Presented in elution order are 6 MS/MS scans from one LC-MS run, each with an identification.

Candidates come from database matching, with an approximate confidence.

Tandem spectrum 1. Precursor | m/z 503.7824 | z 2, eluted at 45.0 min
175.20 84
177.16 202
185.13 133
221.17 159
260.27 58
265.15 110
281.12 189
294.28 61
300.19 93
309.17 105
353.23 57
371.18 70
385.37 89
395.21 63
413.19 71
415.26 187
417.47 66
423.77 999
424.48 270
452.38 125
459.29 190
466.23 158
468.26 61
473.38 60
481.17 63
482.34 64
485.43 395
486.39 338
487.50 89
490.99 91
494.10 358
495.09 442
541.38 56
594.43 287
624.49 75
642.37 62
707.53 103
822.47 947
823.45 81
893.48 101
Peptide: LADLQATFK (99%)
Calculated monoisotopic mass: 1005.5495 Da | Matched intensity: 35% | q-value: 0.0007
Interpreted peaks: {"185.13": "b2", "294.28": "y2", "300.19": "b3", "413.19": "b4", "466.23": "y4", "495.09": "p-H2O++", "541.38": "b5", "594.43": "y5", "707.53": "y6", "822.47": "y7", "823.45": "y7 13C", "893.48": "y8"}

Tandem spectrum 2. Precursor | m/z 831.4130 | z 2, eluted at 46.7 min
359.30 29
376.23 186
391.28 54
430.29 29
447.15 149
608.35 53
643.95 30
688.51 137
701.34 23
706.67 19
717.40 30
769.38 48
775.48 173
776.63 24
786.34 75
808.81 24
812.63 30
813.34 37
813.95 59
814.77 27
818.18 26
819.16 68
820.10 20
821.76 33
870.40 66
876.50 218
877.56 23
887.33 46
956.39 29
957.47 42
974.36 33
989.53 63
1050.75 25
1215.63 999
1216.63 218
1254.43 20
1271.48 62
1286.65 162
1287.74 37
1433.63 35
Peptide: NNFAPEITSPTVSER (99%)
Calculated monoisotopic mass: 1660.8057 Da | Matched intensity: 88% | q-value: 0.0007 | Protein's organism: Magallana gigas
Interpreted peaks: {"359.30": "b3-NH3", "376.23": "b3", "391.28": "y3", "430.29": "b4-NH3", "447.15": "b4", "608.35": "y11++", "643.95": "y12++", "688.51": "y6", "717.40": "y13++", "769.38": "b7-NH3", "775.48": "y7", "776.63": "y7 13C", "786.34": "b7", "870.40": "b8-NH3", "876.50": "y8", "877.56": "y8 13C", "887.33": "b8", "956.39": "b9-H2O", "957.47": "b9-NH3", "974.36": "b9", "989.53": "y9", "1215.63": "y11", "1216.63": "y11 13C", "1271.48": "b12", "1286.65": "y12", "1287.74": "y12 13C", "1433.63": "y13"}

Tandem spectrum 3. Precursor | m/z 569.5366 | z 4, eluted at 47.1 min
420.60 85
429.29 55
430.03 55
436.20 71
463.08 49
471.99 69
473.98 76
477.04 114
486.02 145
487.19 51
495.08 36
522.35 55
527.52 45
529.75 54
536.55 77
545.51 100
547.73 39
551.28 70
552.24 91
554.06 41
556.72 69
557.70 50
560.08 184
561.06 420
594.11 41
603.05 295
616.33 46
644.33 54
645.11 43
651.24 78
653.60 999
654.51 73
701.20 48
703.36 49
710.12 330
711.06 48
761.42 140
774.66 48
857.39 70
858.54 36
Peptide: WKELDGQITDTANEAKDNVK (90%)
Calculated monoisotopic mass: 2274.1128 Da | Matched intensity: 44% | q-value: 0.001
Interpreted peaks: {"486.02": "b8++", "545.51": "y10++", "603.05": "y11++", "653.60": "y12++", "710.12": "y13++", "857.39": "b7", "858.54": "b7 13C"}

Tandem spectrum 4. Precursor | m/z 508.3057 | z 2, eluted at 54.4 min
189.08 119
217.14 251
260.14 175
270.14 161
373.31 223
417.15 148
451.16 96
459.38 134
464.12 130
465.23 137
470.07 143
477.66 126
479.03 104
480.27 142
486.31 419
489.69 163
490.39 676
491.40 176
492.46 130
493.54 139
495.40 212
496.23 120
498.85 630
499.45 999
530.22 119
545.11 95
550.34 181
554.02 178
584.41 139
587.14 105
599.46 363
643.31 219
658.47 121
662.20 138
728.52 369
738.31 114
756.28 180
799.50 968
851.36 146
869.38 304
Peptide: DTAEIILIK (99%)
Calculated monoisotopic mass: 1014.5961 Da | Matched intensity: 54% | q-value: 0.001 | Protein's organism: Magallana gigas
Interpreted peaks: {"189.08": "a2", "217.14": "b2", "260.14": "y2 or a3", "270.14": "b3-H2O", "373.31": "y3", "417.15": "b4", "486.31": "y4", "499.45": "p-H2O++", "530.22": "b5", "599.46": "y5", "643.31": "b6", "728.52": "y6", "738.31": "b7-H2O", "756.28": "b7", "799.50": "y7", "869.38": "b8"}

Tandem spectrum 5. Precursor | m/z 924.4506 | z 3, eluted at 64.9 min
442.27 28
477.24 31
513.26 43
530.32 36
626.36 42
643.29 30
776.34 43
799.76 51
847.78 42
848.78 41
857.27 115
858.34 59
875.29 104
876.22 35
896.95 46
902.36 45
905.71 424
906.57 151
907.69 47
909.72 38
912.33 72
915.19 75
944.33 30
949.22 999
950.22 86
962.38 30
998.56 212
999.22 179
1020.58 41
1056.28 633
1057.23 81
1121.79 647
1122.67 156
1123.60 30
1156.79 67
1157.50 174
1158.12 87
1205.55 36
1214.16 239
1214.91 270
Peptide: SGSINAMDVSPDQNYFVTGGDDKLLK (90%)
Calculated monoisotopic mass: 2770.3120 Da | Matched intensity: 69% | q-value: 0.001 | Protein's organism: Magallana gigas
Interpreted peaks: {"442.27": "b5-NH3", "513.26": "b6-NH3", "530.32": "b6", "776.34": "b8", "799.76": "y14++", "857.27": "y15++ or b9-H2O", "875.29": "b9", "876.22": "b9 13C", "905.71": "y16++", "944.33": "b10-H2O", "949.22": "y17++", "962.38": "b10", "998.56": "y18++", "1056.28": "y19++", "1121.79": "y20++", "1157.50": "b12-NH3 or y21++", "1214.16": "y22++"}

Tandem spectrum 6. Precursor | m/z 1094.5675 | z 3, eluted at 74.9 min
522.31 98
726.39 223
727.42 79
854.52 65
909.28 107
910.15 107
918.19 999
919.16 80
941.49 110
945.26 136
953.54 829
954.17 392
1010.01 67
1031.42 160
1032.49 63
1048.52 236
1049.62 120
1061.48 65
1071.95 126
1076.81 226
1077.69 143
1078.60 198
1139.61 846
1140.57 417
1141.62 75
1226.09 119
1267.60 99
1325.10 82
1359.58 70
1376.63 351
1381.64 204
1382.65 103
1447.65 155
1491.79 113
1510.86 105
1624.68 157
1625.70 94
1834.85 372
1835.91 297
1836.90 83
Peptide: NANPPVFQNIPAIAPINENQPTSQGFFTVR (90%)
Calculated monoisotopic mass: 3280.6629 Da | Matched intensity: 75% | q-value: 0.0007 | Protein's organism: Magallana gigas
Interpreted peaks: {"522.31": "y4", "726.39": "y6", "727.42": "y6 13C", "854.52": "y7", "909.28": "y16-H2O++ or y16-NH3++", "918.19": "y16++", "941.49": "y8", "953.54": "y17++", "1010.01": "y18++", "1071.95": "b20++", "1078.60": "b10-NH3", "1139.61": "y10", "1140.57": "y10 13C", "1267.60": "y11", "1359.58": "b13-NH3", "1376.63": "b13", "1381.64": "y12", "1382.65": "y12 13C", "1447.65": "b14", "1491.79": "y27++", "1510.86": "y13", "1624.68": "y14", "1625.70": "y14 13C", "1834.85": "y16", "1835.91": "y16 13C"}

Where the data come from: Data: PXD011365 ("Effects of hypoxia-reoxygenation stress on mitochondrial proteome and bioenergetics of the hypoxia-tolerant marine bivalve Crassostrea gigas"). Species: Magallana gigas. The study asks how hypoxia-reoxygenation stress changes mitochondrial function and the mitochondrial proteome and phosphoproteome of the hypoxia-tolerant Pacific oyster. Gill mitochondria from oysters exposed to normoxia (control), 24 h hypoxia, or hypoxia followed by 1 h reoxygenation were analysed. Total mitochondrial proteome (n=3 per condition) and phosphoprotein-enriched fractions (n=5 per condition) were measured. Recorded for this sample: material: gill mitochondria. Protease used: trypsin. Fragmentation used: CID. Expect fragment mass errors of up to 0.5 m/z.